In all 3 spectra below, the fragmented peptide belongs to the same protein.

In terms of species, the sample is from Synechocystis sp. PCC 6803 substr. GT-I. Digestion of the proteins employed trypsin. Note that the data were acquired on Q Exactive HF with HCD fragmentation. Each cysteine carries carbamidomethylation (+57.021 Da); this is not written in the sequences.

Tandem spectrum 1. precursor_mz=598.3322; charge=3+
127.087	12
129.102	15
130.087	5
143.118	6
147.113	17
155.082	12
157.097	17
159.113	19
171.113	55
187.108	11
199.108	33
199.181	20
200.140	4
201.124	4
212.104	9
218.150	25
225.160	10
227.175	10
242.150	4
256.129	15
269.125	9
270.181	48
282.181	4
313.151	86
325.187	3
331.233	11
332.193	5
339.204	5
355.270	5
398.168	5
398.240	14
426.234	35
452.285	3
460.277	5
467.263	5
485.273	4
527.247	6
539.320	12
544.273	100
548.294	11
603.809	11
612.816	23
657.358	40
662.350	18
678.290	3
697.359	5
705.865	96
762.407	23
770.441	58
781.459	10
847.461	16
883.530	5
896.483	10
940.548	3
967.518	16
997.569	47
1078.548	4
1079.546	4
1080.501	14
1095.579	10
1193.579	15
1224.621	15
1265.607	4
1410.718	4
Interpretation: VGLISVEQADHALEIAK (0.99)
Peak labels: y13^2 at 705.865, b3 at 270.181, y2 at 218.150, y14^2 at 762.407, y11^2 at 612.816, y12^2 at 662.350, y1 at 147.113, b2 at 157.097, y16^2 at 847.461, y9 at 967.518, a2 at 129.102, y11 at 1224.621, y11-H2O^2 at 603.809, y3 at 331.233, y10^2 at 548.294, y7 at 781.459, y8 at 896.483, y10 at 1095.579, y4 at 460.277, y1-NH3 at 130.087, y2-NH3 at 201.124, y10-NH3 iso1 at 1079.546, y2-H2O at 200.140, y13 at 1410.718, y10-NH3 at 1078.548, b5-H2O at 452.285

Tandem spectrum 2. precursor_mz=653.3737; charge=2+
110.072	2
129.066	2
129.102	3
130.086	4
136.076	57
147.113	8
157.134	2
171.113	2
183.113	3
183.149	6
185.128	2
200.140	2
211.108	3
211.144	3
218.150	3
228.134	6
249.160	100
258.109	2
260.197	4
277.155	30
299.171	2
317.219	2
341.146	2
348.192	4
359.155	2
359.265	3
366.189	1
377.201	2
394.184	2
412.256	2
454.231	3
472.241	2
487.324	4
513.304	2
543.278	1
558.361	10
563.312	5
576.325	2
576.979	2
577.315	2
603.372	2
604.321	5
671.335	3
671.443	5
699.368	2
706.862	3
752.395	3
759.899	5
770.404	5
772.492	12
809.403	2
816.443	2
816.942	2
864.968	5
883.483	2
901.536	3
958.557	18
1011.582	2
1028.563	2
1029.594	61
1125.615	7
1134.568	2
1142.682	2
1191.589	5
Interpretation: YIAGETIAQVIK (0.99)
Peak labels: a2 at 249.160, y10 at 1029.594, Y immonium at 136.076, b2 at 277.155, y9 at 958.557, y7 at 772.492, y5 at 558.361, y1 at 147.113, int(QV) at 228.134, y6 at 671.443, y4 at 487.324, b3 at 348.192, y2 at 260.197, y1-NH3 at 130.086, y3 at 359.265, y8 at 901.536, y1-H2O at 129.102, int(AGE) at 258.109, int(QV-CO) at 200.140, int(AQV) at 299.171, int(IA-CO) at 157.134, y11 at 1142.682, int(IA) at 185.128, int(AGET) at 359.155, int(AG) at 129.066, y10-H2O at 1011.582, int(IAQV) at 412.256

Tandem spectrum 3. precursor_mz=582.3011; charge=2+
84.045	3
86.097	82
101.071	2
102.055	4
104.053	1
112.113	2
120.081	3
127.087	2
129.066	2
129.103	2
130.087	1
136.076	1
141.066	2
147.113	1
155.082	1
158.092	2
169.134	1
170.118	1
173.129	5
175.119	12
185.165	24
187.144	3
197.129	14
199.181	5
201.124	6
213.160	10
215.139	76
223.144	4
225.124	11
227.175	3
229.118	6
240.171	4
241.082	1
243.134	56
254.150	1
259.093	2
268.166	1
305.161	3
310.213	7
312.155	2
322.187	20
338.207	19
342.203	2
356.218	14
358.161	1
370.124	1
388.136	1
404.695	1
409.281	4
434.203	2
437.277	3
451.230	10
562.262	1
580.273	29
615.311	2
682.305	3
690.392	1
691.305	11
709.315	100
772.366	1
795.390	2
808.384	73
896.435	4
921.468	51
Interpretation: ELLVEEEFR (0.99)
Peak labels: y5 at 709.315, L/I immonium at 86.097, a2 at 215.139, y6 at 808.384, b2 at 243.134, y7 at 921.468, y4 at 580.273, int(LV-CO) at 185.165, y2 at 322.187, b3-H2O at 338.207, b3 at 356.218, y1 at 175.119, b2-H2O at 225.124, y5-H2O at 691.305, int(LV) at 213.160, y3 at 451.230, int(VE) at 229.118, int(VE-CO) at 201.124, int(LL-CO) at 199.181, a1 at 102.055, E-H2O immonium at 84.045, y2-NH3 at 305.161, F immonium at 120.081, int(LL) at 227.175, b4-H2O at 437.277, int(EE) at 259.093, y1-NH3 at 158.092, int(LVE) at 342.203, y3-NH3 at 434.203, y6^2 at 404.695, int(VEE) at 358.161, int(EE-H2O) at 241.082, y4-H2O at 562.262, int(EEE) at 388.136, int(EEE-H2O) at 370.124

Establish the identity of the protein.
L-glutamate gamma-semialdehyde dehydrogenase (putA, P74275).

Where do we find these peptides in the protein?
YIAGETIAQVIK (127-138), ELLVEEEFR (265-273), VGLISVEQADHALEIAK (531-547).

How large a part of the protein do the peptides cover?
4% of the protein: 38 of 990 residues.